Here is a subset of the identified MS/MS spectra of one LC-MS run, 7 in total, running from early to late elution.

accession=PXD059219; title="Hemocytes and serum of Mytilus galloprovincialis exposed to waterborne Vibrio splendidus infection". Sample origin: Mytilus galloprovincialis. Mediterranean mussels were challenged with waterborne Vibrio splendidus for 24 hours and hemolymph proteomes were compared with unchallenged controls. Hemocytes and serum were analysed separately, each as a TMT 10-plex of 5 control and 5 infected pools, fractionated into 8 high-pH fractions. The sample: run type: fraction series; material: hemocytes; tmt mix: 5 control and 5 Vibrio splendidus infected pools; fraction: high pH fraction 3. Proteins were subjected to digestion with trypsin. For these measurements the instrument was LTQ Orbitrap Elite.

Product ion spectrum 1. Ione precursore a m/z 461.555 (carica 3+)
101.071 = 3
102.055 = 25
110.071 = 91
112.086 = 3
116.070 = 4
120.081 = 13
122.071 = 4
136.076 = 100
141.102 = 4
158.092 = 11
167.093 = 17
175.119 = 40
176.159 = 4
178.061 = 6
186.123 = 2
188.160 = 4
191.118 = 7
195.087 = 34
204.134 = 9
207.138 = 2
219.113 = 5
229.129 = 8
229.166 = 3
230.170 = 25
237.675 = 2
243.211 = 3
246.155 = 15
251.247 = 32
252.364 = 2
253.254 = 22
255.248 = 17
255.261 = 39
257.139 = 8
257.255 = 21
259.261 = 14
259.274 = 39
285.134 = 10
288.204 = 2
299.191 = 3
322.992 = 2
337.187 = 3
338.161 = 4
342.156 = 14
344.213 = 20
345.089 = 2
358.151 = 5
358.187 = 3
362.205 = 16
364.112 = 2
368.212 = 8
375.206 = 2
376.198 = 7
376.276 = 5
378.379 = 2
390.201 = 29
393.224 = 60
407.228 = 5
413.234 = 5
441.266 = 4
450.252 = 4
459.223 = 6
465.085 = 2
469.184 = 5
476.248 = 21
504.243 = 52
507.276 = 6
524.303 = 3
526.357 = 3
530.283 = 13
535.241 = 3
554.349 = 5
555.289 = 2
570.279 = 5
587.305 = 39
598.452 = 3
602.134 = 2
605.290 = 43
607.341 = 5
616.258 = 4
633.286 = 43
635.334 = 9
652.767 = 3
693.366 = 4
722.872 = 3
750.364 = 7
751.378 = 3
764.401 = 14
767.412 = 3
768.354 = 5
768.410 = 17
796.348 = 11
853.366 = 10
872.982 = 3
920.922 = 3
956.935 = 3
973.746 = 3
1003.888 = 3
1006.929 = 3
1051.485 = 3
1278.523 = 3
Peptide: (+229.16)-C(+57.02)NEYGHFAR - 99%
Order taken from the database: none
Fragment matches: 175.119 y1; 246.155 y2; 393.224 y3; 530.283 y4; 587.305 y5; 750.364 y6; 390.201 b1; 504.243 b2; 633.286 b3; 796.348 b4; 853.366 b5; 158.092 y1-NH3; 229.129 y2-NH3; 376.198 y3-NH3; 570.279 y5-NH3; 616.258 b3-NH3; 362.205 a1; 476.248 a2; 605.290 a3; 768.354 a4; 167.093 int. GH-CO; 191.118 int. FA-CO; 195.087 int. GH; 219.113 int. FA; 257.139 int. HF-CO; 285.134 int. HF; 342.156 int. GHF; 358.151 int. YGH; 102.055 imm. E; 110.071 imm. H; 112.086 imm. R-NH3; 120.081 imm. F; 136.076 imm. Y; 230.170 whole tag

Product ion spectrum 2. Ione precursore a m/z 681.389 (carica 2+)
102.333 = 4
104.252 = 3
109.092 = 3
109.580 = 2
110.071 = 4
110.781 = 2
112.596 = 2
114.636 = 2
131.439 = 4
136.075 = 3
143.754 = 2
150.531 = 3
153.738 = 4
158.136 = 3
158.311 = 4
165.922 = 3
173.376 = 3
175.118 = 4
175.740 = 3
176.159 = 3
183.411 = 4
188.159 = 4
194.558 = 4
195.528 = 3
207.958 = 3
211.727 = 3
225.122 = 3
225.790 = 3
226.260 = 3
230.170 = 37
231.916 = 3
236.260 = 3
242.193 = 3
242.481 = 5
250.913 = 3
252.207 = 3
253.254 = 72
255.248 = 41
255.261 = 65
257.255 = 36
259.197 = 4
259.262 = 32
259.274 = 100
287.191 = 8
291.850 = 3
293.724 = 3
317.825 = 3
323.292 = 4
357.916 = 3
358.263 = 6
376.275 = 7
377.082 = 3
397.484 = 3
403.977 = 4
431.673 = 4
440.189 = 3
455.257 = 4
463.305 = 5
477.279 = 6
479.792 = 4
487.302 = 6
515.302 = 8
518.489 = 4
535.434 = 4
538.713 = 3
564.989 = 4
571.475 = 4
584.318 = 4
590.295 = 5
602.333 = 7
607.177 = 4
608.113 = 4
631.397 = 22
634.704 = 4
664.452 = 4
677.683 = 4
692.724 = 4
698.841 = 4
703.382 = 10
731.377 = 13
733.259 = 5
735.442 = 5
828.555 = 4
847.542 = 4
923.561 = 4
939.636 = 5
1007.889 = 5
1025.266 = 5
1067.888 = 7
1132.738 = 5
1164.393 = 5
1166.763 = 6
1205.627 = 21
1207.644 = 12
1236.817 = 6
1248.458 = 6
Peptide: (+229.16)-GVESEPASK(+229.16) - 90%
Order taken from the database: V2-E3, P6-A7
Fragment matches: 376.275 y1; 463.305 y2; 631.397 y4; 287.191 b1; 515.302 b3; 602.333 b4; 731.377 b5; 584.318 b4-H2O; 259.197 a1; 358.263 a2; 487.302 a3; 703.382 a5; 230.170 whole tag

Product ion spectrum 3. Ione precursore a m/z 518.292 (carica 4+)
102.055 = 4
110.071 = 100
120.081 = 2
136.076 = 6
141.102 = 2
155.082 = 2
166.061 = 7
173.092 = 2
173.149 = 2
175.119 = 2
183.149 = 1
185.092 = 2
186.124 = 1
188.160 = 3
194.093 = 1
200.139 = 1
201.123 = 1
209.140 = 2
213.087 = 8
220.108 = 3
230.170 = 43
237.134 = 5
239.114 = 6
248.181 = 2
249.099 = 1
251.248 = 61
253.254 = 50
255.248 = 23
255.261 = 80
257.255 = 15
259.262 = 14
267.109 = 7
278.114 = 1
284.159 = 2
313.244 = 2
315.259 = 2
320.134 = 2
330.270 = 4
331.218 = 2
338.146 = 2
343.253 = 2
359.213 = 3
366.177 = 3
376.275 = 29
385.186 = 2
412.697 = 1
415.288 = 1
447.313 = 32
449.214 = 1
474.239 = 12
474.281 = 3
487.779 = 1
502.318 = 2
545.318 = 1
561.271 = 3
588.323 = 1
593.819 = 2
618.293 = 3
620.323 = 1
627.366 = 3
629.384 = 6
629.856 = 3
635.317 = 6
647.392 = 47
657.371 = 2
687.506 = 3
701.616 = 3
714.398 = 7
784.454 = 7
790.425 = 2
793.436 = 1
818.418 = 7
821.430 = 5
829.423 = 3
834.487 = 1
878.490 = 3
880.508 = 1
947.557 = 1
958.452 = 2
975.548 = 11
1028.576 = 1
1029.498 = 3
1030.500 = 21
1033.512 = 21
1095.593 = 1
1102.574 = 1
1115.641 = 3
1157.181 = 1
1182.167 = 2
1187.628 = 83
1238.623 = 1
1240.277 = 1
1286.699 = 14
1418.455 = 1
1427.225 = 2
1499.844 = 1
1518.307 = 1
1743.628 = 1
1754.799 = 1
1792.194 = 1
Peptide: (+229.16)-EDSGK(+229.16)PDVHEAAK(+229.16) - 99%
Order taken from the database: P6-D7, E10-A11
Fragment matches: 376.275 y1; 447.313 y2; 647.392 y4; 784.454 y5; 1095.593 y8; 359.213 b1; 474.239 b2; 561.271 b3; 618.293 b4; 975.548 b5; 1187.628 b7; 1286.699 b8; 629.384 y4-H2O; 331.218 a1; 947.557 a5; 185.092 int. PD-CO; 209.140 int. VH-CO; 213.087 int. PD; 237.134 int. VH; 239.114 int. HE-CO; 249.099 int. HE-H2O; 267.109 int. HE; 320.134 int. HEA-H2O; 338.146 int. HEA; 366.177 int. VHE; 415.288 int. GK(+229.16); 449.214 int. PDVH; 502.318 int. SGK(+229.16); 627.366 int. GK(+229.16)PD; 102.055 imm. E; 110.071 imm. H; 230.170 whole tag

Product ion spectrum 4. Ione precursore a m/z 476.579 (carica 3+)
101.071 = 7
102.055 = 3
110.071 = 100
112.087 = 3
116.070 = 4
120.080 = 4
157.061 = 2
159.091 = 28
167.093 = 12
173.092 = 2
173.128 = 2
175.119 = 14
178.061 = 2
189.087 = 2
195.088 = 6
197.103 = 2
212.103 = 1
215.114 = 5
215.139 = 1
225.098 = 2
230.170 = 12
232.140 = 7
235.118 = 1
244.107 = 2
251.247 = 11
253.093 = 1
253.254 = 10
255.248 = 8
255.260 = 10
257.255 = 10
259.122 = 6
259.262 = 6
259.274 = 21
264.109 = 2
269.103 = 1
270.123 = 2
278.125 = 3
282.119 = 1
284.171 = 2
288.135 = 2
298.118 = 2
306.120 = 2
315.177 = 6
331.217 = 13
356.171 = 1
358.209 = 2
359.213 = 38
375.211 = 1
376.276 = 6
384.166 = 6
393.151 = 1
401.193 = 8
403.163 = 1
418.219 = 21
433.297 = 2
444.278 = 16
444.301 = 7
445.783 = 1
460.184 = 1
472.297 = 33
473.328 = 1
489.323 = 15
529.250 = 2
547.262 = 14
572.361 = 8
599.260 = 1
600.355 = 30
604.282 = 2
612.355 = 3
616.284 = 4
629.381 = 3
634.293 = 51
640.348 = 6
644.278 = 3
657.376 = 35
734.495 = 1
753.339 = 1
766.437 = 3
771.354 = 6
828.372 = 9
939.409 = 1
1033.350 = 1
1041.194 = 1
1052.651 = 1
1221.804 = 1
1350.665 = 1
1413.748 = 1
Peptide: (+229.16)-ELQGHSEWGR - 99%
Order taken from the database: none
Fragment matches: 175.119 y1; 232.140 y2; 418.219 y3; 547.262 y4; 634.293 y5; 771.354 y6; 828.372 y7; 359.213 b1; 472.297 b2; 600.355 b3; 657.376 b4; 215.114 y2-NH3; 401.193 y3-NH3; 529.250 y4-H2O; 616.284 y5-H2O; 753.339 y6-H2O; 939.409 y8-NH3; 640.348 b4-NH3; 331.217 a1; 444.301 a2; 572.361 a3; 629.381 a4; 167.093 int. GH-CO; 195.088 int. GH; 197.103 int. HS-CO; 225.098 int. HS; 244.107 int. WG; 264.109 int. GHS-H2O; 282.119 int. GHS; 403.163 int. SEW; 460.184 int. SEWG; 101.071 imm. Q; 102.055 imm. E; 110.071 imm. H; 112.087 imm. R-NH3; 159.091 imm. W; 230.170 whole tag

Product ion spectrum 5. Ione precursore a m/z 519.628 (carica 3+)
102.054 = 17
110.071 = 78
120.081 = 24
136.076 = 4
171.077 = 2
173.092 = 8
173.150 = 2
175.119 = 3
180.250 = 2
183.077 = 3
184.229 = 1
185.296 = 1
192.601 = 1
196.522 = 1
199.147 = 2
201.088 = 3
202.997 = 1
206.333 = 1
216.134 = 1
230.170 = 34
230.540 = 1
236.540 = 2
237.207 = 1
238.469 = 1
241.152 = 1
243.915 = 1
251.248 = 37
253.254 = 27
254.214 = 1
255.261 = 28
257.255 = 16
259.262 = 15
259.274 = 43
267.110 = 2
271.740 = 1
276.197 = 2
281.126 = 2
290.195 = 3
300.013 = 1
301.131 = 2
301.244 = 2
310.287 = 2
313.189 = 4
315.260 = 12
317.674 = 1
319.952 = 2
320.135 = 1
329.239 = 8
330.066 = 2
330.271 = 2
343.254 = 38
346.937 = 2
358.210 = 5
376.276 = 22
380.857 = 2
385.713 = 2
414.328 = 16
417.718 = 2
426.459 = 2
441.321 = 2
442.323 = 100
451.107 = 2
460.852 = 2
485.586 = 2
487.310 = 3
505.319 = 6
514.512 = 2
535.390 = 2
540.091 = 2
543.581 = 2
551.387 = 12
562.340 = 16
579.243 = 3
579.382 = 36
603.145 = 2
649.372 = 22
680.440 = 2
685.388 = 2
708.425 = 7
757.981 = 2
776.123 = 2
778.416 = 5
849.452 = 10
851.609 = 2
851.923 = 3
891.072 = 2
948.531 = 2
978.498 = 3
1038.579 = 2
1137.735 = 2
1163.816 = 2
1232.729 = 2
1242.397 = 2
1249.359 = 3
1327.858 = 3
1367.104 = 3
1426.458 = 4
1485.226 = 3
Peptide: (+229.16)-LVHEAESGEK(+229.16) - 99%
Order taken from the database: none
Fragment matches: 376.276 y1; 505.319 y2; 562.340 y3; 649.372 y4; 778.416 y5; 849.452 y6; 978.498 y7; 343.254 b1; 442.323 b2; 579.382 b3; 290.195 b3^2+; 708.425 b4; 487.310 y2-H2O; 315.260 a1; 414.328 a2; 551.387 a3; 173.092 int. EA-CO; 183.077 int. EA-H2O; 201.088 int. EA; 267.110 int. HE; 102.054 imm. E; 110.071 imm. H; 230.170 whole tag

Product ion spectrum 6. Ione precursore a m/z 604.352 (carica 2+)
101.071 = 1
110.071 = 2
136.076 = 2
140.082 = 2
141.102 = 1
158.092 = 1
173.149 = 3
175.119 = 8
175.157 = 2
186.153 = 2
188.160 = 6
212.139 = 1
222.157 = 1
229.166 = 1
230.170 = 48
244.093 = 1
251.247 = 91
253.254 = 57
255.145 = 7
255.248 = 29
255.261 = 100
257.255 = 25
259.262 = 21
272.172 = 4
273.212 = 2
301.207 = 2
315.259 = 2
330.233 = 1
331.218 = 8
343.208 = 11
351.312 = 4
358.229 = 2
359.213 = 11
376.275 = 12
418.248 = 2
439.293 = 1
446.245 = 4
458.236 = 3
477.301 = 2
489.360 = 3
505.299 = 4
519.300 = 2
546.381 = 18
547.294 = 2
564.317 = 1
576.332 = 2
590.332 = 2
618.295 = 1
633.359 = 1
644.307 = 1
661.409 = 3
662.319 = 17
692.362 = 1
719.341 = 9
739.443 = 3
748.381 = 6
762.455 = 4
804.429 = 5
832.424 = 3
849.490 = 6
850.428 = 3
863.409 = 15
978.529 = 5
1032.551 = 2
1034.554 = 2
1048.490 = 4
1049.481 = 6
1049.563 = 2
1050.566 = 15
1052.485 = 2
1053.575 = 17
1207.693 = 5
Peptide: (+229.16)-ESTDGLK(+229.16) - 99%
Order taken from the database: none
Fragment matches: 376.275 y1; 489.360 y2; 546.381 y3; 661.409 y4; 762.455 y5; 849.490 y6; 359.213 b1; 446.245 b2; 547.294 b3; 662.319 b4; 719.341 b5; 832.424 b6; 644.307 b4-H2O; 331.218 a1; 418.248 a2; 519.300 a3; 804.429 a6; 1207.693 parent; 230.170 whole tag

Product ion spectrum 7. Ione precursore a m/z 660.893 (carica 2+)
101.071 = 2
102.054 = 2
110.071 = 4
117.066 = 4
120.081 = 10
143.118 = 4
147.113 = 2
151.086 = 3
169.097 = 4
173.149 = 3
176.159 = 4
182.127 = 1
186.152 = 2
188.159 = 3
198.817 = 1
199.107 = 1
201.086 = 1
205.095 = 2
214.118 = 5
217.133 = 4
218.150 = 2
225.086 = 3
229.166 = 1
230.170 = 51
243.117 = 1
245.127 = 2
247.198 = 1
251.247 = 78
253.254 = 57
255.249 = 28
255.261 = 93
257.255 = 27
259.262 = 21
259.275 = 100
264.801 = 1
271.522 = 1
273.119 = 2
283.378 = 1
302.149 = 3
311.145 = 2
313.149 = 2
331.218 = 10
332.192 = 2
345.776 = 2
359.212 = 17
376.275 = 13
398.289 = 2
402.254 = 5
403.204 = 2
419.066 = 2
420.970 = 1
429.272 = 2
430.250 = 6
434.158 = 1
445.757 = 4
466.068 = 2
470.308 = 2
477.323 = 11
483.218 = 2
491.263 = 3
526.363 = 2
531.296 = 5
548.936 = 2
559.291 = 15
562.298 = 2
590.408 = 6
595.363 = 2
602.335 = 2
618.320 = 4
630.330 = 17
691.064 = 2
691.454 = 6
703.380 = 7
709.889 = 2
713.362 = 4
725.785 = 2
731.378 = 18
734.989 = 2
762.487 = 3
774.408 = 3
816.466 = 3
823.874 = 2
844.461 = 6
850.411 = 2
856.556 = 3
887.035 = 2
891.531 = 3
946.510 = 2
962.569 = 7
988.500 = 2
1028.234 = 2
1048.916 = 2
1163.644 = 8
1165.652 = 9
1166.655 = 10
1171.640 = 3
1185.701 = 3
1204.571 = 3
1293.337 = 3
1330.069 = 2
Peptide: (+229.16)-EAEATLTK(+229.16) - 99%
Order taken from the database: none
Fragment matches: 376.275 y1; 477.323 y2; 590.408 y3; 691.454 y4; 762.487 y5; 891.531 y6; 962.569 y7; 359.212 b1; 430.250 b2; 559.291 b3; 630.330 b4; 731.378 b5; 844.461 b6; 713.362 b5-H2O; 331.218 a1; 402.254 a2; 531.296 a3; 602.335 a4; 703.380 a5; 816.466 a6; 102.054 imm. E; 230.170 whole tag